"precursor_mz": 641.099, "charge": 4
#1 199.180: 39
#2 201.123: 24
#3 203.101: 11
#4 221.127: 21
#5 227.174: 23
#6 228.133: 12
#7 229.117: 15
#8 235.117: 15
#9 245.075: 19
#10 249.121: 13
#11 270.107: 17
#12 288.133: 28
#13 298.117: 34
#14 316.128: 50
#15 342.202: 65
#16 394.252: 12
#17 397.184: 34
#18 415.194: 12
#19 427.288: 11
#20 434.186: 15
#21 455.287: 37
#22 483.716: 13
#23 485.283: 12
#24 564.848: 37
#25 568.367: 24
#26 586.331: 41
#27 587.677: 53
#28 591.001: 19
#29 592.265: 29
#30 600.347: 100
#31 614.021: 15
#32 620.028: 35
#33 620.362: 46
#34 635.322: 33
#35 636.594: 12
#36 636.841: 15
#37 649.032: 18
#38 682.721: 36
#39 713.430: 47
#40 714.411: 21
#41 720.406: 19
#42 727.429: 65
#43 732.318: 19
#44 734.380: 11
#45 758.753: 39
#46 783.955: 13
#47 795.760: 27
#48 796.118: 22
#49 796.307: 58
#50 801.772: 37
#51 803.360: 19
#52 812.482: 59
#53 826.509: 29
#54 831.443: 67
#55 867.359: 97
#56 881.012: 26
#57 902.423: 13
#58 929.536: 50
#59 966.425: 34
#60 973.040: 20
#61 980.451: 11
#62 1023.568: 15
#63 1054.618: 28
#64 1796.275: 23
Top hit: GTEDITSPHGIPLDLLDRVMIIR, probability 99%
PTMs: none | Formula: C112H189N31O35S | Backbone bonds with an ion: 11 of 22 | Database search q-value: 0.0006 | Protein match: RuvB-like 1 (RUVBL1, Q9Y265) | Location: 340-362 | Precursor neutral mass: 2560.367 Da
Assignments:
b3-H2O	270.11
internal LDL	342.20
y6++	394.25
internal LDLL	455.29
y12+++	485.28
y9++	564.85
y15+++	587.68
y16+++	620.03
y16+++ isotope	620.36
parent-H2O++++	636.59
parent-NH3++++	636.84
y17+++	649.03
y18+++	682.72
y19+++	720.41
y12++	727.43
y20+++	758.75
y21+++	801.77
y14++	812.48
y15++	881.01
y16++	929.54
y18++	1023.57

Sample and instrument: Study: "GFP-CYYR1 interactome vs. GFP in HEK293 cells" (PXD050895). The sample was sourced from Homo sapiens. The study asks which proteins interact with the previously uncharacterised protein CYYR1. HEK293 cells were transfected with GFP-CYYR1 or GFP alone, and lysates were purified on GFP-Trap resin and compared by label-free quantitative proteomics, with five biological replicates per condition. The sample: strain: HEK293; material: cell lysate; extract: GFP-Trap affinity pull-down. Peptides were generated by digestion with trypsin. Instrument: Q Exactive HF-X; fragmentation: HCD.